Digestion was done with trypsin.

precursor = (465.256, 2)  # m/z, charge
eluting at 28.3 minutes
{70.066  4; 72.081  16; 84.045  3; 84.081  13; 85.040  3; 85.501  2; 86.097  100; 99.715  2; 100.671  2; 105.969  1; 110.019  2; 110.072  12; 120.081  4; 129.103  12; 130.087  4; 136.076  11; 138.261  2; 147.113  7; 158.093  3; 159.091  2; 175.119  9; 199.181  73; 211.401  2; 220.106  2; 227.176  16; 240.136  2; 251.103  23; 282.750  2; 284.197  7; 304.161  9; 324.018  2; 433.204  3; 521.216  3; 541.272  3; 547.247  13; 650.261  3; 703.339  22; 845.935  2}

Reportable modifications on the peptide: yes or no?
The answer is no.

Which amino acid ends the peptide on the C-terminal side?
Residue: arginine (R).

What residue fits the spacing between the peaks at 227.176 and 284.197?
The residue matching the gap of 57.021 is glycine (G), residue mass 57.021.

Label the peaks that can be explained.
- 175.119: y1 +R
- 304.161: y2 +E
- 433.204: y3 +E
- 547.247: y4 +N
- 703.339: y6 +GV
- 227.176: b2 +LL
- 284.197: b3 +G
- 158.093: y1-NH3
- 199.181: a2
- 72.081: V immonium
- 84.045: E-H2O immonium
- 86.097: L/I immonium

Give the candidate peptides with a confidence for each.
LLGVNEER
Probability correct: 0.99
Alternative assignments: none close

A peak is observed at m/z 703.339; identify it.
The annotation at m/z 703.339 is y6, which stands for the last 6 residues (GVNEER), charge 1+.

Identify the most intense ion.
Identity of m/z 86.097: L/I immonium - the immonium ion of leucine or isoleucine.